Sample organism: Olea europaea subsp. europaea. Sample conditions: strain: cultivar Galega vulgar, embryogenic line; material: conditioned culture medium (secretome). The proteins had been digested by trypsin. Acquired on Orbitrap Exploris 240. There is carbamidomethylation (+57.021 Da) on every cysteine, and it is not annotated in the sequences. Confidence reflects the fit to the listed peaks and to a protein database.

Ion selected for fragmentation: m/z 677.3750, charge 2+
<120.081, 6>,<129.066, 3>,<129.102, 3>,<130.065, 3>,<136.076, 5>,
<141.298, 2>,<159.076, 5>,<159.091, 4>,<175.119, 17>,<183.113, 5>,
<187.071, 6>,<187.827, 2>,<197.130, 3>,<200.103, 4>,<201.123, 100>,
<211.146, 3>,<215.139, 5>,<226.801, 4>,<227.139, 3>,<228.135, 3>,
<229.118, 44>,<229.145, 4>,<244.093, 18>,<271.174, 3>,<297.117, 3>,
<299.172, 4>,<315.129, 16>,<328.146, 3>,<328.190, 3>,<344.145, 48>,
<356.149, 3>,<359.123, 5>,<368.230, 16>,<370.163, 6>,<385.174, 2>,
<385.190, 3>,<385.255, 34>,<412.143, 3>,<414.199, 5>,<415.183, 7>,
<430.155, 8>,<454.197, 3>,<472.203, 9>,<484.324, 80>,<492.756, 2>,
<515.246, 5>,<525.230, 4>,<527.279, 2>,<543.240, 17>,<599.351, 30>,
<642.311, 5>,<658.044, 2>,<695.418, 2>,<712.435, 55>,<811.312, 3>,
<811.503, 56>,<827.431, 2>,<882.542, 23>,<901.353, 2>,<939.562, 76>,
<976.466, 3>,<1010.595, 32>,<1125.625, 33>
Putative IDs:
- DLDAGAVLDVPLR (very high)
Mods: none; Elemental formula: C59H100N16O20; Mass error: +4.0 ppm; Intensity explained: 88%; Cleavages seen: 10 of 12; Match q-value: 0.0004; Protein match: LysM domain-containing GPI-anchored 2 (OLEA9_A057439, A0A8S0SBK9); Organism: Olea europaea; Residues whose order the peaks leave open: D1-L2, P11-L12
Identified fragments: 201.12 -> a2, 484.32 -> y4, 939.56 -> y9, 811.50 -> y7, 712.44 -> y6, 344.15 -> b3, 229.12 -> b2, 385.26 -> y3, 1125.63 -> y11, 1010.60 -> y10, 599.35 -> y5, 882.54 -> y8, 244.09 -> int DAG, 175.12 -> y1, 543.24 -> b6, 315.13 -> int DAGA, 368.23 -> y3-NH3, 472.20 -> b5, 415.18 -> b4, 187.07 -> int DA, 642.31 -> b7, 159.08 -> int DA-CO, 515.25 -> a6, 200.10 -> int AGA, 299.17 -> int AGAV, 525.23 -> b6-H2O, 211.15 -> int PL, 454.20 -> b5-H2O, 197.13 -> int VP, 228.14 -> int GAV, 129.07 -> int AG, 271.17 -> y2-NH3